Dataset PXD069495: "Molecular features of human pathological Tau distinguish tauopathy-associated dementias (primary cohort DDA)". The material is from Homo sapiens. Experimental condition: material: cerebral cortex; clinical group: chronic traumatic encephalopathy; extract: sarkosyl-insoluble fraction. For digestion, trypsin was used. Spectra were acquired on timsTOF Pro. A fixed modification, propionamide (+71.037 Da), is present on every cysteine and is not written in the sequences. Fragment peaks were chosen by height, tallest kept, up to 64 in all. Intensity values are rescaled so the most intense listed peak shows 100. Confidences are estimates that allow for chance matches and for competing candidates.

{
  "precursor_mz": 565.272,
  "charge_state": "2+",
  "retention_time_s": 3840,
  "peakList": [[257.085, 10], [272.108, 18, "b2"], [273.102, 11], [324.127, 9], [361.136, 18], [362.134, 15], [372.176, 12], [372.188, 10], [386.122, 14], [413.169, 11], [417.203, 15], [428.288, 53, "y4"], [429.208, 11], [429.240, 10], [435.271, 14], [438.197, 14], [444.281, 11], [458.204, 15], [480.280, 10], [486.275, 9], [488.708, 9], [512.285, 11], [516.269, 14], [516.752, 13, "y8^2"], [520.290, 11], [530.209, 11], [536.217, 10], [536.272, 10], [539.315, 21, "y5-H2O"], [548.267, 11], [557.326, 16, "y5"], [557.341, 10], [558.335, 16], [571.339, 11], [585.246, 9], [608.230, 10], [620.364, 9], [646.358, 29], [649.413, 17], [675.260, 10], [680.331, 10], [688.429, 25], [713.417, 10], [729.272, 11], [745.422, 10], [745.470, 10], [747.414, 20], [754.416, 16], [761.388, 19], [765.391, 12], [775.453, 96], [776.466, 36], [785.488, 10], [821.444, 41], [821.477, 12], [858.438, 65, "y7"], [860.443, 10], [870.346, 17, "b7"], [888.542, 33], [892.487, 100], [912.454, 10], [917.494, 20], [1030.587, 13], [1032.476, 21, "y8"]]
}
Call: PCWDEPAIK
Confidence: 98%
Chemical formula: C51H76N12O15S; Calculated mass: 1128.5274 Da; Explained intensity: 19%; Bonds covered: 5 of 8; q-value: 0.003; Observed mass: 1128.529 Da; Residues the ladder does not order: W3-D4, P6-A7, I8-K9